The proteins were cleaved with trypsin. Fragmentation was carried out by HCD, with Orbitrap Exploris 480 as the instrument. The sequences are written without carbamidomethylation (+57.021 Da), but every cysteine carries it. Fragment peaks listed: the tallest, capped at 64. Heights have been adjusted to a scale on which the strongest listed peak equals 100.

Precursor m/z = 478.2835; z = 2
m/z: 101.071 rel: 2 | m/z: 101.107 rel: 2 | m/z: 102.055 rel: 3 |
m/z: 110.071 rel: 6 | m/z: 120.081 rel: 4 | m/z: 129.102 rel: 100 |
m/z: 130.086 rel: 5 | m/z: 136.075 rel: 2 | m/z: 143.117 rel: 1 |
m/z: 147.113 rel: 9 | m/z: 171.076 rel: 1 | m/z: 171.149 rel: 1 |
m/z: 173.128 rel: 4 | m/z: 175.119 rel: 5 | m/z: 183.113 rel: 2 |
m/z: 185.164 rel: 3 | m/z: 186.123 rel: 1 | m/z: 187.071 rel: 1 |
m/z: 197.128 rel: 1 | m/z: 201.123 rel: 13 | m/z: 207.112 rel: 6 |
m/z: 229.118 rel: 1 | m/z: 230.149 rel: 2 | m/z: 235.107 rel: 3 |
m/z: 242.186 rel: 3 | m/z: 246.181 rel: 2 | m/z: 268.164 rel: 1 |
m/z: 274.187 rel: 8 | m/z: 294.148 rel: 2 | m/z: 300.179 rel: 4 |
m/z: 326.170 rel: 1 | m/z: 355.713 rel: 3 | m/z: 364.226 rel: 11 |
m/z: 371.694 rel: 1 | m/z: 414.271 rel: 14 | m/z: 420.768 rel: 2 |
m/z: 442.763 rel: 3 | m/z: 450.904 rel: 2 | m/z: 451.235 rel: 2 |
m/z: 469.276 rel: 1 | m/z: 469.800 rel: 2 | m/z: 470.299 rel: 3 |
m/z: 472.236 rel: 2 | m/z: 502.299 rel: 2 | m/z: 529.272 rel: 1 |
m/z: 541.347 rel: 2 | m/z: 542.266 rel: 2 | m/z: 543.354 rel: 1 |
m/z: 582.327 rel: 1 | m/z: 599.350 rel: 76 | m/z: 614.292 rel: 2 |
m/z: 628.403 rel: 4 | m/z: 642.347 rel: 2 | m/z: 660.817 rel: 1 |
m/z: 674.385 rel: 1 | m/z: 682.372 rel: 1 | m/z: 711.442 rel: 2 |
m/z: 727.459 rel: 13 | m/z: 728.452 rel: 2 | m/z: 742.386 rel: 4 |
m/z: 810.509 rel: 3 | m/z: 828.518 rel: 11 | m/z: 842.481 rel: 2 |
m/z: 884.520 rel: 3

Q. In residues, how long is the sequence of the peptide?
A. 8 residues in total.

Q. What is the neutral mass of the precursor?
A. 954.552 Da. Working: subtract the proton mass 1.00728 from the m/z, then multiply by 2.

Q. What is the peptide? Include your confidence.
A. DLKPVEVR
Conf.: 0.99
Other candidates: -

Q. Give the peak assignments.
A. immonium K (101.11); immonium E (102.06); y1 (175.12); a2 (201.12); b2 (229.12); b5-H2O²⁺ (268.16); y2 (274.19); y5²⁺ (300.18); internal PVE (326.17); y6-NH3²⁺ (355.71); y6²⁺ (364.23); y7²⁺ (420.77); precursor-H2O²⁺ (469.28); y4 (502.30); y5-NH3 (582.33); y5 (599.35); b6 (682.37)
Likely co-fragmented peptide: KTVTIPAVK, 2+, precursor 478.81. Ions: y1 (147.11); b2 (230.15); y2 (246.18); y4 (414.27); y6 (628.40); b7 (711.44); b8 (810.51); y8 (828.52)